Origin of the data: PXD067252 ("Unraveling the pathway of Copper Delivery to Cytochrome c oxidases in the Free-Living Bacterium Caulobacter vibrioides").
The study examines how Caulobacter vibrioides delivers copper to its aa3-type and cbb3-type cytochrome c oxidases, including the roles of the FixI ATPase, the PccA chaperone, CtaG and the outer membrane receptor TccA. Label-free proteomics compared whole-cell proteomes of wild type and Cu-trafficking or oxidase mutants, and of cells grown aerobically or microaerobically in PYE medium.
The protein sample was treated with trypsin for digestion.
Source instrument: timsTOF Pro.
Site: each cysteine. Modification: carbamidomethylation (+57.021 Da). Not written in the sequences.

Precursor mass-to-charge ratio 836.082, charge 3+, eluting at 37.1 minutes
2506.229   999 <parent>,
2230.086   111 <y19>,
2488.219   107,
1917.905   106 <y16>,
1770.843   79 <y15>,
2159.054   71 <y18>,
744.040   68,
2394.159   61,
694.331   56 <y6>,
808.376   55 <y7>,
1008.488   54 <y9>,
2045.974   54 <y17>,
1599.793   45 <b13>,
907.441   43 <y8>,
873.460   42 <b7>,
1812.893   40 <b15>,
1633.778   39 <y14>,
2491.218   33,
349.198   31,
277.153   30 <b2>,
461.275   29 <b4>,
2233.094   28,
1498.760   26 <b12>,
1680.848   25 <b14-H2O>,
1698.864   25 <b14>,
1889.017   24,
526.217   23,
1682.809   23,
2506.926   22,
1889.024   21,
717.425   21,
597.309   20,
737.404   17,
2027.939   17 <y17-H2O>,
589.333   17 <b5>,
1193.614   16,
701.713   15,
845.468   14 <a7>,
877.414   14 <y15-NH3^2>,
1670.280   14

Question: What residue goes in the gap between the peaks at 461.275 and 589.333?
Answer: Observed 128.058, residue mass 128.059, matched to glutamine (Q).

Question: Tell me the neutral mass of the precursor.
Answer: It is 2505.224 Da, since (m/z − 1.00728) × 3 gives that value.

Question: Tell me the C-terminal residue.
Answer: R, that is, arginine.

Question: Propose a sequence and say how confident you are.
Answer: IYALQFHPEVYHTVNGPAMYR
Assignment confidence: 0.99

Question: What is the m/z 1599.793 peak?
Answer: m/z 1599.793, ion b13, the first 13 residues (IYALQFHPEVYHT), charge 1+.

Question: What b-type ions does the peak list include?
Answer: b2, b4, b5, b7, b12, b13, b14 and b15.

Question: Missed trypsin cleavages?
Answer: None were missed.

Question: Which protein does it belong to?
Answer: GMP synthase [glutamine-hydrolyzing] (guaA, B8GVI7), residues 170 to 190.